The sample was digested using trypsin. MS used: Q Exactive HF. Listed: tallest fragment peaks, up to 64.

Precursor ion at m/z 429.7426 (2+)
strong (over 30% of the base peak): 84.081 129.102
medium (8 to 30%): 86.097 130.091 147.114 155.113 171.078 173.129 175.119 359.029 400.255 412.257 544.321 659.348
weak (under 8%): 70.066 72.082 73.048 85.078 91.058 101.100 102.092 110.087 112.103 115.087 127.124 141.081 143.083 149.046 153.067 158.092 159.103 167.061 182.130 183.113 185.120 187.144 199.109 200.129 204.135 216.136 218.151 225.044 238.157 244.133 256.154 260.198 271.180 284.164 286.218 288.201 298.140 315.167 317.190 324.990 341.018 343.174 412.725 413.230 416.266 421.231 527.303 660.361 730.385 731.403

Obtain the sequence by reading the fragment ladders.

Precursor m/z = 429.7426, charge = 2+, neutral mass = 857.471 Da.

Stepping through the y ions from the C-terminus, beginning from water plus a proton (19.018):
y1 175.119: +156.101 = R
y2 288.201: +113.082 = L/I
y3 416.266: +128.065 = Q
y4 544.321: +128.055 = Q
y5 659.348: +115.027 = D
y6 730.385: +71.037 = A
How far from the last y ion to MH+? 128.09 = K

Match: KADQQIR, calculated mass 857.472 Da. The steps do not tell L from I, so the letters chosen there are not shown by the ladders.

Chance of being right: 0.99
Interpreted peaks: immonium K-NH3 = 84.081, immonium L/I = 86.097, y(1)-NH3 = 158.092, y(1) = 175.119, b(2)-H2O = 182.130, b(2)-NH3 = 183.113, y(2)-NH3 = 271.180, y(2) = 288.201, b(3)-NH3 = 298.140, b(3) = 315.167, y(3) = 416.266, prec-NH3++ = 421.231, y(4) = 544.321, y(5) = 659.348, y(6) = 730.385